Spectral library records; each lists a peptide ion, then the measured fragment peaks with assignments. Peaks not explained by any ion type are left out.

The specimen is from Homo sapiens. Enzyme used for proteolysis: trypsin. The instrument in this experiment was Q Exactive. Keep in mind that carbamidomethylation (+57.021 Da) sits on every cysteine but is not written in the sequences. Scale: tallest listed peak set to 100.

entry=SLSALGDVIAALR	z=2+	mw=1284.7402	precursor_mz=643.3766
peak_mz,height %,assignment
143.117,5.6,int(LG-28)
157.133,3.7,int(AL-28)
159.077,5.5,int(SA)
171.112,3.4,int(LG)
173.128,63.5,a2
175.119,20.6,y1
183.113,3.9,b2-18
185.128,5.0,int(AL)
201.123,39.0,b2
242.149,3.1,int(ALG)
254.149,5.2,int(LSA-18)
270.144,26.9,b3-18
272.160,5.7,int(LSA)
286.139,7.4,int(LGD)
288.155,12.6,b3
288.202,4.9,y2
341.181,33.1,b4-18
357.175,4.3,int(ALGD)
359.191,10.8,b4
359.237,4.4,y3
430.279,11.5,y4
454.263,3.6,b5-18
543.359,14.9,y5
757.458,14.9,y7
814.477,100.0,y8
927.560,36.1,y9
998.595,17.2,y10
1085.628,37.6,y11
Estimated confidence: firm, 99%

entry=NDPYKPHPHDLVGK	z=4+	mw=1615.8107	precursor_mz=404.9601
peak_mz,height %,assignment
147.112,74.0,y1
186.123,21.5,y2-18
187.107,22.7,y2-17
202.082,42.9,a2
204.133,100.0,y2
230.076,35.0,b2
303.202,47.9,y3
334.690,28.1,y6^2
350.143,28.7,int(PHD)
383.215,84.1,y7^2
416.284,18.5,y4
451.746,16.8,y8^2
452.246,18.7,y8^2 iso1
463.254,74.3,y12^3
500.270,45.0,y9^2
562.295,23.5,int(PHDLV)
564.318,20.0,y10^2
564.817,20.8,y10^2 iso1
623.326,23.1,int(PYKPH)
645.848,20.0,y11^2
765.422,98.7,y7
999.539,20.2,y9
Estimated confidence: firm, 99%

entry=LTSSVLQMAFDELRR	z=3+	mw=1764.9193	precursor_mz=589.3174
peak_mz,height %,assignment
175.118,36.5,y1
187.144,32.6,a2
197.128,12.4,b2-18
215.138,21.8,b2
256.128,13.9,int(SSV-18)
274.139,7.6,int(SSV)
519.265,6.6,y8^2
573.346,17.0,y4
574.778,8.8,y9-17^2
583.289,14.2,y9^2
639.833,37.9,y10^2
689.368,15.5,y11^2
732.883,22.7,y12^2
767.891,5.6,y13-17^2
776.398,100.0,y13^2
818.417,10.0,y6-17
826.922,46.2,y14^2
889.453,6.4,y7-17
1020.487,7.6,y8-17
1078.564,67.0,b10
1148.549,7.4,y9-17
Estimated confidence: good, 90%